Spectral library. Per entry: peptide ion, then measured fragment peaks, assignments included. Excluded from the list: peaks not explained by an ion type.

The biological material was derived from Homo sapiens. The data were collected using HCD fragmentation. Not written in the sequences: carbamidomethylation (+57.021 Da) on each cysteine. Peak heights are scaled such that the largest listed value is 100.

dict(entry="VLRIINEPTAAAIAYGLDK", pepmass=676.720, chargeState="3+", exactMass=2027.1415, Mz=[129.10, 130.09, 136.08, 147.11, 171.11, 262.14, 355.24, 419.76, 432.25, 509.80, 518.81, 545.33, 589.85, 595.31, 595.43, 616.36, 666.34, 670.72, 709.47, 779.43, 810.52, 838.51, 850.47, 921.50, 992.54, 1093.59, 1190.63], abundance=[27, 11, 26, 20, 11, 19, 11, 11, 31, 20, 11, 24, 16, 44, 19, 11, 65, 12, 26, 56, 23, 100, 56, 43, 32, 11, 11], assignment=["y1-H2O", "y1-NH3", "imm(Y)", "y1", "int GL", "y2", "b6²⁺", "b7²⁺", "y4", "b9-H2O²⁺", "b9²⁺", "b10-H2O²⁺", "b11²⁺", "y5", "b5", "b12-H2O²⁺", "y6", "precursor-H2O³⁺", "b6", "y7", "a7", "b7", "y8", "y9", "y10", "y11", "y12"])
Assignment confidence: 0.99